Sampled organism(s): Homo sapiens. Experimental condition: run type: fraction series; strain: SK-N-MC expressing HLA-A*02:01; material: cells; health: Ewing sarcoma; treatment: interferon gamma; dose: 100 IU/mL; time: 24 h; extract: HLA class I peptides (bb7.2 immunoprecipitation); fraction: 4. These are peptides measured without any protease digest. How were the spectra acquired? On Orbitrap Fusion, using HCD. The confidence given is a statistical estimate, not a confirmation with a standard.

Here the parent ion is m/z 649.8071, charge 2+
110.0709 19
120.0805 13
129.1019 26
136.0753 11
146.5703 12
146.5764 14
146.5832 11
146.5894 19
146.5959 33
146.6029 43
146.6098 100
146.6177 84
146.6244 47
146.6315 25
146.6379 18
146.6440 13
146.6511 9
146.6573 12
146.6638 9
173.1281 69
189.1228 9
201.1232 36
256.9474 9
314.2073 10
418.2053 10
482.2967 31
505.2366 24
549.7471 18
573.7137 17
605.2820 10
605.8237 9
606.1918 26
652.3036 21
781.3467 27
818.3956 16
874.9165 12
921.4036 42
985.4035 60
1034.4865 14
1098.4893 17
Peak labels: 418.2053: y(4) | 505.2366: y(5) | 652.3036: y(6) | 781.3467: y(7) | 985.4035: y(9) | 1098.4893: y(10) | 549.7471: y(10)²⁺ | 201.1232: b(2) | 314.2073: b(3) | 605.2820: b(11)²⁺ | 921.4036: y(9)-CH4SO | 1034.4865: y(10)-CH4SO | 173.1281: a(2) | 120.0805: F immonium
Proposed peptide: SLLGM(+15.99)EFSGRDA, firm, 99%
Modifications: oxidation on M5; Calculated monoisotopic mass: 1297.5973 Da; Error: +1.8 ppm; Cleavages seen: 7 of 11; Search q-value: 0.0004